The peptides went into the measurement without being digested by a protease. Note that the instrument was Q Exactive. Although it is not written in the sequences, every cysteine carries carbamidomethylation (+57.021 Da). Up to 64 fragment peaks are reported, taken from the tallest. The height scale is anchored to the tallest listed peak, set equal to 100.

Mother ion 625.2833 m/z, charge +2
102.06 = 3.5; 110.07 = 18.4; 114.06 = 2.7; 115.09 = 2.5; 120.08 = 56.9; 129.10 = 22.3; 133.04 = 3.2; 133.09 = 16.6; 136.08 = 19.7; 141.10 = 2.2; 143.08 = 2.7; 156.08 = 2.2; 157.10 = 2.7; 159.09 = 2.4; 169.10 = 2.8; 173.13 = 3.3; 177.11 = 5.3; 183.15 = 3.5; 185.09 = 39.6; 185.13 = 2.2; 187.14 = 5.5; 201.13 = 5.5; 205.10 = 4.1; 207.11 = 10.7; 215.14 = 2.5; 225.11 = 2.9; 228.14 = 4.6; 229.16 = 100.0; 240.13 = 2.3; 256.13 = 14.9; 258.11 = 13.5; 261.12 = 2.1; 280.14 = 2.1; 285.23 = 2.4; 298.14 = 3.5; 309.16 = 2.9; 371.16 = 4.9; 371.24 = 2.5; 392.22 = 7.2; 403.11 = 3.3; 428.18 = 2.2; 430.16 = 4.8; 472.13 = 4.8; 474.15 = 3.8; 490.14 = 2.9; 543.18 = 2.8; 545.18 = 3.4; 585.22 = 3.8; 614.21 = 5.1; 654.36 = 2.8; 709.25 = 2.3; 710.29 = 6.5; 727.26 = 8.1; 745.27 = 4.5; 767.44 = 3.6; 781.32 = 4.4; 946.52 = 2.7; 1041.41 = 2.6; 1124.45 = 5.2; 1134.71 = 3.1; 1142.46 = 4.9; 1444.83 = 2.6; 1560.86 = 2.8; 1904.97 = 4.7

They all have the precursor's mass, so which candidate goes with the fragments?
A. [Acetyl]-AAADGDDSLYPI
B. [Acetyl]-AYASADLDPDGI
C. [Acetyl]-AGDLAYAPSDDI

A, which is [Acetyl]-AAADGDDSLYPI.

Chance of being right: 99%
Explained peaks: b1 = 114.06, internal AA-CO = 115.09, Y immonium = 136.08, internal AA = 143.08, a2 = 157.10, internal SL-CO = 173.13, b2 = 185.09, internal SL = 201.13, a3 = 228.14, y2 = 229.16, b3 = 256.13, internal AAD = 258.11, internal YP = 261.12, b4 = 371.16, y3 = 392.22, internal DGDD = 403.11, b5 = 428.18, b8-H2O = 727.26, b8 = 745.27